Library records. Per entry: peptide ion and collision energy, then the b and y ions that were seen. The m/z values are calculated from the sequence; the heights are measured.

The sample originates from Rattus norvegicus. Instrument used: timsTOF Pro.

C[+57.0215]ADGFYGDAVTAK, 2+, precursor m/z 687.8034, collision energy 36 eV
661.35 [100] y(7)
824.41 [51] y(8)
886.30 [75] b(8)
1028.50 [35] y(10)
1056.41 [40] b(10)
1143.53 [28] y(11)
1214.57 [11] y(12)

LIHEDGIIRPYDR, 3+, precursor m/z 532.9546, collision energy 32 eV
453.21 [18] y(3)
495.28 [100] y(8)^2
550.26 [25] y(4)
552.79 [61] y(9)^2
608.30 [47] b(5)
617.31 [56] y(10)^2
665.33 [27] b(6)
685.84 [89] y(11)^2
742.39 [41] y(12)^2
778.41 [34] b(7)
989.55 [29] y(8)

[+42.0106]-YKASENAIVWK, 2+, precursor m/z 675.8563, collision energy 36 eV
333.19 [59] y(2)
334.18 [84] b(2)
405.21 [73] b(3)
432.26 [48] y(3)
545.34 [71] y(4)
616.38 [39] y(5)
621.29 [28] b(5)
730.42 [18] y(6)
735.33 [100] b(6)
806.37 [87] b(7)
859.47 [50] y(7)
919.45 [66] b(8)
946.50 [20] y(8)
1017.54 [56] y(9)
1018.52 [35] b(9)
1204.60 [58] b(10)

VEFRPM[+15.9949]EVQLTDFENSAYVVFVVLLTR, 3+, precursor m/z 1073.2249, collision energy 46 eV
502.33 [73] y(4)
566.78 [86] b(9)^2
601.40 [40] y(5)
700.47 [38] y(6)
731.36 [72] b(12)^2
776.38 [67] b(6)
847.54 [22] y(7)
869.41 [63] b(14)^2
905.42 [50] b(7)
946.61 [16] y(8)
969.95 [77] b(16)^2
1005.47 [47] b(17)^2
1045.68 [41] y(9)
1087.00 [56] b(18)^2
1107.59 [54] y(19)^2
1132.55 [32] b(9)
1136.53 [100] b(19)^2
1259.60 [28] b(21)^2
1279.78 [8] y(11)
1358.67 [54] b(23)^2

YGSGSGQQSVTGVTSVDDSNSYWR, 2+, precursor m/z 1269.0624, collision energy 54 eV
361.20 [59] y(2)
611.29 [41] y(4)
725.34 [51] y(5)
812.37 [41] y(6)
852.35 [27] b(9)
927.40 [100] y(7)
951.42 [53] b(10)
1042.42 [67] y(8)
1052.46 [55] b(11)
1208.55 [59] b(13)
1228.52 [28] y(10)
1685.78 [46] y(15)

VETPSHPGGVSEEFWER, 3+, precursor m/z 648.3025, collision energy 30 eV
330.17 [65] b(3)
490.24 [64] y(3)
637.31 [40] y(4)
646.80 [54] y(11)^2
651.31 [15] b(6)
758.84 [28] y(13)^2
766.35 [58] y(5)
807.37 [71] y(14)^2
857.89 [100] y(15)^2
895.39 [29] y(6)
922.42 [53] y(16)^2
982.43 [40] y(7)
1177.55 [41] b(12)
1195.54 [32] y(10)
1292.59 [9] y(11)

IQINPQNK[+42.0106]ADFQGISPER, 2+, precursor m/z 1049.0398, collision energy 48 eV
242.15 [52] b(2)
355.23 [63] b(3)
401.21 [71] y(3)
469.28 [100] b(4)
488.25 [64] y(4)
566.33 [23] b(5)
601.33 [33] y(5)
658.35 [63] y(6)
694.39 [52] b(6)
786.41 [42] y(7)
808.43 [30] b(7)
933.48 [60] y(8)
978.54 [39] b(8)
1048.51 [52] y(9)
1049.57 [78] b(9)
1119.54 [39] y(10)
1164.60 [32] b(10)
1289.65 [48] y(11)
1311.67 [43] b(11)
1403.69 [24] y(12)
1628.80 [35] y(14)

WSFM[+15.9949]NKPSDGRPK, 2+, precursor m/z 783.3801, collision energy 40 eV
400.27 [61] y(3)
457.29 [59] y(4)
756.40 [48] y(7)
810.36 [30] b(6)
884.49 [100] y(8)
998.54 [47] y(9)
1109.47 [61] b(9)

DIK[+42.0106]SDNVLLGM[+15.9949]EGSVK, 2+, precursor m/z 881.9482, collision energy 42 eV
390.23 [54] y(4)
399.22 [88] b(3)
486.26 [60] b(4)
519.28 [62] y(5)
601.28 [18] b(5)
666.31 [54] y(6)
715.33 [66] b(6)
723.33 [59] y(7)
814.39 [63] b(7)
836.42 [100] y(8)
927.48 [58] b(8)
949.50 [63] y(9)
1040.56 [24] b(9)
1048.57 [44] y(10)
1097.58 [24] b(10)
1162.61 [41] y(11)
1277.64 [26] y(12)
1364.67 [32] y(13)
1534.78 [54] y(14)